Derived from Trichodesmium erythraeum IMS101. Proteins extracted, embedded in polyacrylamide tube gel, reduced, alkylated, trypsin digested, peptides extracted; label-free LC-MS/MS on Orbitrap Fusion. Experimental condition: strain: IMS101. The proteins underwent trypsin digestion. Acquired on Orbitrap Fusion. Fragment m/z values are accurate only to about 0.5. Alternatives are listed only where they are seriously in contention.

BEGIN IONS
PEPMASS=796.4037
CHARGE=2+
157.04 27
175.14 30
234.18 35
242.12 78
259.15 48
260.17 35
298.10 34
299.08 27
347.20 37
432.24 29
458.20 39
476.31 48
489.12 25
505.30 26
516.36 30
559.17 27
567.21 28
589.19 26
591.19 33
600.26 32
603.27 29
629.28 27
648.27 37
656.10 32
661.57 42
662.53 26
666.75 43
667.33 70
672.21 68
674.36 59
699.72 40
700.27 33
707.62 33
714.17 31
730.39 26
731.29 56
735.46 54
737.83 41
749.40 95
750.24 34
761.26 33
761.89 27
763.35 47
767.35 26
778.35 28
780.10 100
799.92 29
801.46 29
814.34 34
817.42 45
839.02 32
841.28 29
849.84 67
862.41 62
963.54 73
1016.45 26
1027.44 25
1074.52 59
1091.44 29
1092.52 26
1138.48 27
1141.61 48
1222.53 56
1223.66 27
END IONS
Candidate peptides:
1. AGLQMQTLTGDEISK	firm, 99%
Precursor error: +0.3 ppm | Intensity explained: 27% | Source protein: N-acetyltransferase (Tery_4569, Q10W29) | Protein positions: 213-227 | Order taken from the database: A1-L3, S14-K15
Assigned peaks: 234.18 is y2 | 242.12 is b3 | 347.20 is y3 | 476.31 is y4 | 591.19 is y5 | 629.28 is b6 | 648.27 is y6 | 730.39 is b7 | 749.40 is y7 | 750.24 is y7 13C | 862.41 is y8 | 963.54 is y9 | 1091.44 is y10 | 1222.53 is y11 | 1223.66 is y11 13C